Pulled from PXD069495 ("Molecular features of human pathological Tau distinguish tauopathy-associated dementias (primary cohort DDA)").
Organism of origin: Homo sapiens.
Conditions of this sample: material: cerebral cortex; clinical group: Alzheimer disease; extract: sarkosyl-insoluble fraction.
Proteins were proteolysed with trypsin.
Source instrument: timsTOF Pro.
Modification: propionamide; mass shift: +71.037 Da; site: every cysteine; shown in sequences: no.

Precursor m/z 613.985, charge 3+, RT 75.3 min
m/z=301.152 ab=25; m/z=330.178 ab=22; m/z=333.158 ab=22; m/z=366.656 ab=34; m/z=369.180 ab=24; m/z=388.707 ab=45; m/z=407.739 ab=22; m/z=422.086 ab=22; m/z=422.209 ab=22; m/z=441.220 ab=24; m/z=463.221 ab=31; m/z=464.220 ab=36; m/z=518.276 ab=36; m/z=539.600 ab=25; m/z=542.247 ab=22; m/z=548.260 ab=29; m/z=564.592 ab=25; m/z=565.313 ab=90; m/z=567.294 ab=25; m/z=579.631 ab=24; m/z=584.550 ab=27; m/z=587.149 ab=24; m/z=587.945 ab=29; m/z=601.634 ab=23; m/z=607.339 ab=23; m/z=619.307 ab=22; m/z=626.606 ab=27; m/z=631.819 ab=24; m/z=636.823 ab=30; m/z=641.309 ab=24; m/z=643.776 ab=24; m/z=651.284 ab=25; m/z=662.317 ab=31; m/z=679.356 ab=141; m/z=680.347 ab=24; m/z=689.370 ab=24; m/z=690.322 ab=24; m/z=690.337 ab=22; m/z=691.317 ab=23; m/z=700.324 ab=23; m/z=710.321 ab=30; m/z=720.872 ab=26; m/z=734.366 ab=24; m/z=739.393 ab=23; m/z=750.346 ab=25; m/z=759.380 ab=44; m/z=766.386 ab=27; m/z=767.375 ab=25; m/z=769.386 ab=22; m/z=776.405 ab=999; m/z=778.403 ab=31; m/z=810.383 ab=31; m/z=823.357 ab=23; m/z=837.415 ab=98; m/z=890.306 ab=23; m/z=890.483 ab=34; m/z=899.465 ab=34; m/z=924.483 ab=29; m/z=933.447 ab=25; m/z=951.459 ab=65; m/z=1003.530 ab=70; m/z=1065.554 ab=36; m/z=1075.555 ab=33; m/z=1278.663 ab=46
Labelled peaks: y4 at 565.31; y5 at 679.36; y6 at 776.41; y6^2+ at 388.71; y8 at 1003.53; y11 at 1278.66; y12^2+ at 689.37; b4 at 463.22; b6 at 619.31; b7 at 766.39; b8 at 837.42; b9 at 951.46; y6-NH3 at 759.38; b9-H2O at 933.45; FAN internal at 333.16
Interpretation: LEGYVGFANLPNQVYR, probability 99%
Monoisotopic mass: 1838.9315 Da | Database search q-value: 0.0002 | Precursor neutral mass: 1838.933 Da | Specificity: one end was not made by the enzyme